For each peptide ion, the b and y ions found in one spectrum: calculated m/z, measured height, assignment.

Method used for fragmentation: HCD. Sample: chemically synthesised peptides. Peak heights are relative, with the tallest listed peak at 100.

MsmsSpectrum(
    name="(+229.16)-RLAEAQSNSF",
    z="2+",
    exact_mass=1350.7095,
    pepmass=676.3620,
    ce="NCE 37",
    mass=[166.086, 253.118, 367.161, 385.740, 386.271, 449.769, 493.285, 499.355, 550.307, 570.393, 593.823, 699.435, 770.472, 898.531, 985.563, 1099.606, 1186.638],
    I=[26, 34, 2, 14, 11, 60, 46, 3, 100, 8, 34, 37, 30, 41, 20, 26, 3],
    ion=["y1", "y2", "y3", "b5++", "b1", "b6++", "b7++", "b2", "b8++", "b3", "b9++", "b4", "b5", "b6", "b7", "b8", "b9"]
)

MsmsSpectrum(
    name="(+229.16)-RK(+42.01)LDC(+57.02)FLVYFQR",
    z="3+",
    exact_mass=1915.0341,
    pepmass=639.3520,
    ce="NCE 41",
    mass=[175.119, 278.692, 303.178, 335.234, 386.271, 392.748, 450.246, 472.763, 546.297, 602.839, 613.309, 652.373, 712.378, 733.905, 784.488, 825.462, 944.518, 972.530, 1091.587, 1132.561, 1204.671, 1247.588],
    I=[35, 7, 8, 7, 11, 100, 19, 32, 37, 42, 39, 23, 42, 6, 12, 24, 5, 12, 7, 20, 6, 3],
    ion=["y1", "b2++", "y2", "b3++", "b1", "b4++", "y3", "b5++", "b6++", "b7++", "y4", "b8++", "y5", "b9++", "b4", "y6", "b5", "y7", "b6", "y8", "b7", "y9"]
)

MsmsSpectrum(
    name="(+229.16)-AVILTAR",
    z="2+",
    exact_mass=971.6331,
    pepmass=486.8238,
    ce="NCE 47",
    mass=[175.119, 246.156, 301.207, 347.204, 400.276, 460.288, 513.360, 573.372, 626.444, 672.440, 727.492],
    I=[79, 21, 54, 7, 100, 8, 76, 8, 21, 5, 3],
    ion=["y1", "y2", "b1", "y3", "b2", "y4", "b3", "y5", "b4", "y6", "b5"]
)

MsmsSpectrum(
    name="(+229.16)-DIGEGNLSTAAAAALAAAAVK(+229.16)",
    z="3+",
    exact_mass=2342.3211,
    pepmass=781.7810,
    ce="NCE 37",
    mass=[376.276, 458.281, 475.344, 546.381, 617.418, 644.345, 688.456, 701.367, 759.493, 815.410, 872.577, 928.494, 943.614, 1015.526, 1187.611, 1258.648],
    I=[100, 8, 63, 71, 59, 18, 50, 24, 35, 33, 15, 32, 12, 13, 14, 8],
    ion=["y1", "b2", "y2", "y3", "y4", "b4", "y5", "b5", "y6", "b6", "y7", "b7", "y8", "b8", "b10", "b11"]
)

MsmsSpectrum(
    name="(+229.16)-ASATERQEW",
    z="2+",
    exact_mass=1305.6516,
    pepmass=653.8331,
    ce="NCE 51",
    mass=[205.097, 301.207, 388.239, 423.238, 459.276, 460.217, 560.324, 618.299, 689.367, 747.342, 845.468, 848.390, 919.427, 1006.459],
    I=[20, 62, 100, 4, 95, 2, 56, 10, 26, 3, 4, 1, 4, 1],
    ion=["y1", "b1", "b2", "b6++", "b3", "y7++", "b4", "y4", "b5", "y5", "b6", "y6", "y7", "y8"]
)

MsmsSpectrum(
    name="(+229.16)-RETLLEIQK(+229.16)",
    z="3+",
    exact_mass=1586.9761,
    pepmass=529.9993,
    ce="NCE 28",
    mass=[252.671, 258.161, 308.684, 309.213, 365.226, 373.734, 376.276, 421.768, 486.290, 504.334, 542.832, 606.861, 616.362, 617.418, 729.446, 746.461, 842.530, 859.545, 971.572, 1073.677, 1084.656],
    I=[7, 5, 4, 12, 6, 1, 31, 21, 100, 52, 53, 18, 4, 24, 3, 11, 3, 2, 8, 1, 2],
    ion=["y2++", "b2++", "b3++", "y3++", "b4++", "y4++", "y1", "b5++", "b6++", "y2", "b7++", "b8++", "b3", "y3", "b4", "y4", "b5", "y5", "b6", "y7", "b7"]
)

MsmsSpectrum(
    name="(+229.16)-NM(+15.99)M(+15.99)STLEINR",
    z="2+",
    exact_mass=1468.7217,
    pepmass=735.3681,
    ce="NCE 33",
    mass=[175.119, 344.213, 402.246, 745.420],
    I=[100, 75, 100, 25],
    ion=["y1", "b1", "y3", "y6"]
)

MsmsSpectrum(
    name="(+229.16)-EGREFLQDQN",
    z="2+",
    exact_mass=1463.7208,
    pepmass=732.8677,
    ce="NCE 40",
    mass=[133.061, 261.119, 359.213, 376.146, 416.234, 424.727, 481.269, 545.298, 572.335, 602.812, 666.841, 701.378, 848.446, 961.530, 1049.501, 1106.522, 1204.616],
    I=[12, 4, 12, 1, 4, 12, 9, 22, 4, 100, 10, 4, 5, 7, 10, 6, 7],
    ion=["y1", "y2", "b1", "y3", "b2", "b5++", "b6++", "b7++", "b3", "b8++", "b9++", "b4", "b5", "b6", "y8", "y9", "b8"]
)